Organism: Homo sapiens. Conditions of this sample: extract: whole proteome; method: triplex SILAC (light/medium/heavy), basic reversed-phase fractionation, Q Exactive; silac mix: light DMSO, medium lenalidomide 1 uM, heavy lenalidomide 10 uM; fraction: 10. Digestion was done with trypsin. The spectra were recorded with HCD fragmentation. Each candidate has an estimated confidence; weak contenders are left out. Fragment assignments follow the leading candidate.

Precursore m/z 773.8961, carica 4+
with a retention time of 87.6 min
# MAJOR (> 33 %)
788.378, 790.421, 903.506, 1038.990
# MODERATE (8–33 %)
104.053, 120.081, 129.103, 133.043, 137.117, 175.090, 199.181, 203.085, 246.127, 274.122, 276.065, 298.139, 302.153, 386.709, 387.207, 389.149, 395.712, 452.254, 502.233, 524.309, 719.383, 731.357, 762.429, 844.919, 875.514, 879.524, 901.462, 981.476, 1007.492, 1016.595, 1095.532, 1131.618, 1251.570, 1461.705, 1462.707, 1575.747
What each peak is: 1251.570 (y9), 1461.705 (y11), 731.357 (y11++), 1575.747 (y12), 788.378 (y12++), 844.919 (y13++), 901.462 (y14++), 981.476 (y15++), 1038.990 (y16++), 1095.532 (y17++), 719.383 (b6), 790.421 (b7), 395.712 (b7++), 903.506 (b8), 452.254 (b8++), 1016.595 (b9), 1131.618 (b10), 129.103 (y1-H2O), 386.709 (b7-H2O++), 762.429 (a7), 875.514 (a8), 246.127 (internal-C[Carbamidomethyl]L-CO), 274.122 (internal-C[Carbamidomethyl]L), 276.065 (internal-DC[Carbamidomethyl]), 387.207 (internal-C[Carbamidomethyl]LI), 389.149 (internal-IDC[Carbamidomethyl]), 502.233 (internal-LIDC[Carbamidomethyl]), 104.053 (Imm-M), 120.081 (Imm-F), 133.043 (Imm-C(cam)), 1462.707 (y11 M+1)
Matches:
1. LRQFSSALIDC[Carbamidomethyl]LINPLQEQM[Oxidation]EEWKK (prob. 90%)
PTMs: carbamidomethylation on C11 and oxidation on M20
Chemical formula: C136H218N36O42S2
Calculated mass: 3091.5471 Da
Error: +2.7 ppm
Intensity explained: 85%
Protein match: Protein MTSS 1 (MTSS1, O43312)
Protein positions: 93-117
Species: Homo sapiens
Neutral mass: 3091.555 Da